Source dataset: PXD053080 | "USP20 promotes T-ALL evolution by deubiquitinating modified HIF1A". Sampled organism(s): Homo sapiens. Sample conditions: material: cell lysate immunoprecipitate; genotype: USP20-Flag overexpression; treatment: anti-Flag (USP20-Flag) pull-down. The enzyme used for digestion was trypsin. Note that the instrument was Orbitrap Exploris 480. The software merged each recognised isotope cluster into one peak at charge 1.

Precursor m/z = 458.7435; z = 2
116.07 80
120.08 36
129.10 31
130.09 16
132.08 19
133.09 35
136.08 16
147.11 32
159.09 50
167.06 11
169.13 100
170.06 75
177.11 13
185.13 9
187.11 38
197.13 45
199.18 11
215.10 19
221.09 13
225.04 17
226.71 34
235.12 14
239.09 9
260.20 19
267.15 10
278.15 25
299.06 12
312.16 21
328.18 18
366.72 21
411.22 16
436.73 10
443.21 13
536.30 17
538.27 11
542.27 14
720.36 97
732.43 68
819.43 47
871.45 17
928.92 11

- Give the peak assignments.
  147.11 = y1; 278.15 = y2; 720.36 = y6; 819.43 = y7; 197.13 = b2; 312.16 = b3; 411.22 = b4; 129.10 = y1-H2O; 130.09 = y1-NH3; 169.13 = a2; 328.18 = internal VVE; 443.21 = internal DVVE

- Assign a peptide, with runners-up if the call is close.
  * PVDVVEMK | 99%

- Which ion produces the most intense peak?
  It is a2 at m/z 169.13: the first 2 residues (PV), charge 1+, minus CO.

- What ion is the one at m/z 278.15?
  The ion at m/z 278.15 is y2, corresponding to the last 2 residues (MK), charge 1+.

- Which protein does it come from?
  Eukaryotic translation initiation factor 3 subunit B (EIF3B, P55884), residues 555 to 562.

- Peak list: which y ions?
  y1, y2, y6 and y7.